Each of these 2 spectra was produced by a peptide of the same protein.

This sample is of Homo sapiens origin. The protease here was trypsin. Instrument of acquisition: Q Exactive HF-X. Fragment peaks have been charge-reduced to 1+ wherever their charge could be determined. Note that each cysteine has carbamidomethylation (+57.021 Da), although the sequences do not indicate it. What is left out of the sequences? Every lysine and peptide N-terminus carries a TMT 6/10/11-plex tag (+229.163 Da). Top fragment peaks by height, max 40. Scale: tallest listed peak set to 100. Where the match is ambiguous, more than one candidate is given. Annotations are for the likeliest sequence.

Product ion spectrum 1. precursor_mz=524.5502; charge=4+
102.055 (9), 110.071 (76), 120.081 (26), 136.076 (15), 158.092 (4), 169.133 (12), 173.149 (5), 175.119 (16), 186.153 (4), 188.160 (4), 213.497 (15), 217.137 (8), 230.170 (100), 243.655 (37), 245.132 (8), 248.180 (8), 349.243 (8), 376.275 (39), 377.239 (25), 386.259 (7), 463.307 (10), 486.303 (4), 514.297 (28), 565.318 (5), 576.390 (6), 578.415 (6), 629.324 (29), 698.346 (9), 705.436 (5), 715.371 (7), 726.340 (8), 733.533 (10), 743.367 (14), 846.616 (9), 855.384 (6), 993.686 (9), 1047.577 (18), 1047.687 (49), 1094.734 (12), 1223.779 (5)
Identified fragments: {"y1 +K": 376.275, "y2 +K": 733.533, "y3 +L": 846.616, "y4 +F": 993.686, "y5 +T": 1094.734, "y6 +E": 1223.779, "b1 +F": 377.239, "b2 +H": 514.297, "b3 +D": 629.324, "b4 +N": 743.367, "b4-NH3": 726.340, "b5-NH3": 855.384, "a1": 349.243, "a2": 486.303, "a4": 715.371, "imm E": 102.055, "imm H": 110.071, "imm F": 120.081, "intact tag": 230.170}
What it could be:
  FHDNEETFLKK 0.99

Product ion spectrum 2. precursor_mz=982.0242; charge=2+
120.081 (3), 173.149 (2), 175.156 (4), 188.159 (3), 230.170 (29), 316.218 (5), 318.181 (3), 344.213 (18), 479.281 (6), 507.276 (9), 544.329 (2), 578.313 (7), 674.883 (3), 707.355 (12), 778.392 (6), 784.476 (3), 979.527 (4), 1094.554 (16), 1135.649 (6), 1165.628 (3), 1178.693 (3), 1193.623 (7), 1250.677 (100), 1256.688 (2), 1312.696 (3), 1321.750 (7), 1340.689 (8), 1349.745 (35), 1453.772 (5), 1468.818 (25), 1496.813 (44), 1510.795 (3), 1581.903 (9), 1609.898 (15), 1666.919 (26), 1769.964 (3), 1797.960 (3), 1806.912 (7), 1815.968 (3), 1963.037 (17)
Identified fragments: {"y9": 1256.688, "b1 +N": 344.213, "b2 +Y": 507.276, "b3 +A": 578.313, "b4 +E": 707.355, "b5 +A": 778.392, "b6 +K": 1135.649, "b7 +D": 1250.677, "b8 +V": 1349.745, "b9 +F": 1496.813, "b10 +L": 1609.898, "b11 +G": 1666.919, "b12 +M": 1797.960, "a1": 316.218, "a2": 479.281, "a8": 1321.750, "a9": 1468.818, "a10": 1581.903, "a12": 1769.964, "parent": 1963.037, "FLG internal": 318.181, "AKD internal": 544.329, "imm F": 120.081, "intact tag": 230.170}
What it could be:
  NYAEAKDVFLGMF 0.99

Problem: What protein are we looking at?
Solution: Albumin (ALB, P02768).

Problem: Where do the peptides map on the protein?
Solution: FHDNEETFLKK (151-161), NYAEAKDVFLGMF (342-354).

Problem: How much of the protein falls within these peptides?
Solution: Coverage by residue: 24 of 609 (4%).